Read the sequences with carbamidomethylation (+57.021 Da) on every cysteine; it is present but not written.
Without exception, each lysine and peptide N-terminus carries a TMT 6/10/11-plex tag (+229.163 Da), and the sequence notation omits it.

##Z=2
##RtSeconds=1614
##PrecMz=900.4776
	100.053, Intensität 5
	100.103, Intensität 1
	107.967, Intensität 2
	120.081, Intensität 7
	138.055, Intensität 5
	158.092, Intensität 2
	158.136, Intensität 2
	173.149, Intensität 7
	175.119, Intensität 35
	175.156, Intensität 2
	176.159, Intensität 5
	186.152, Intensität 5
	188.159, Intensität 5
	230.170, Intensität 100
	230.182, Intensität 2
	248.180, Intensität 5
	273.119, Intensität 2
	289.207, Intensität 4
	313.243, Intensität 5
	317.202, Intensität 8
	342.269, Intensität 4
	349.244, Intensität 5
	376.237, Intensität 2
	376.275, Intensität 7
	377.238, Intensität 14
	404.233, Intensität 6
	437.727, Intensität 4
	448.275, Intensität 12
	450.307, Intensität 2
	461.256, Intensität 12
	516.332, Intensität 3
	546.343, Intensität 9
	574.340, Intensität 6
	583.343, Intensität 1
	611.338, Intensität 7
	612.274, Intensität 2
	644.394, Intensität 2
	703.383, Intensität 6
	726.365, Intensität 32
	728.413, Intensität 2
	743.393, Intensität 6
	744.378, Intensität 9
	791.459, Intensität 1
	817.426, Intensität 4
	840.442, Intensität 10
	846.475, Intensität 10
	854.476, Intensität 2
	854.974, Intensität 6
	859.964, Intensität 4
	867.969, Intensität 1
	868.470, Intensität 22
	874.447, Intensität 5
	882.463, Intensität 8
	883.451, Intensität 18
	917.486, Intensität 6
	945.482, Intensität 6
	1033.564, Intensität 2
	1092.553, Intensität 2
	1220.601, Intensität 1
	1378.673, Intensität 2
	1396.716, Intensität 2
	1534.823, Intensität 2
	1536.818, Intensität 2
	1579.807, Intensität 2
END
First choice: SSGIENGAFQGM(ox)K (fairly confident)
Modified residues: oxidation on M12; Formula: C71[13C]8H128N18[15N]2O25S; Mass error: +6.5 ppm; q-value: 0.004; From protein: Decorin (DCN, P07585); Position in protein: 188-200; Protein's organism: Homo sapiens; Neutral mass: 1798.941 Da; Residues whose order the peaks leave open: G11-M12
Ions assigned: 120.081 = immonium F, 230.170 = tag ion, 289.207 = a1, 317.202 = b1, 376.237 = a2, 376.275 = y1, 404.233 = b2, 461.256 = b3, 516.332 = y3-CH4SO, 546.343 = a4, 574.340 = b4, 644.394 = y4-CH4SO, 703.383 = b5, 791.459 = y5-CH4SO, 817.426 = b6, 868.470 = prec-CH4SO^2, 874.447 = b7, 917.486 = a8, 945.482 = b8, 1033.564 = y8-CH4SO, 1092.553 = b9, 1220.601 = b10, 1396.716 = y11

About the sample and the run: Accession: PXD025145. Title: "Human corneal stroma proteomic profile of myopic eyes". The biological material was derived from Homo sapiens. Experimental condition: run type: fraction series; material: corneal stroma tissue (surgical lenticule); clinical group: myopia; tmt channels: low myopia (3 pools) and high myopia (3 pools); fraction: fraction 11. Enzyme: trypsin. Setup: Q Exactive, HCD.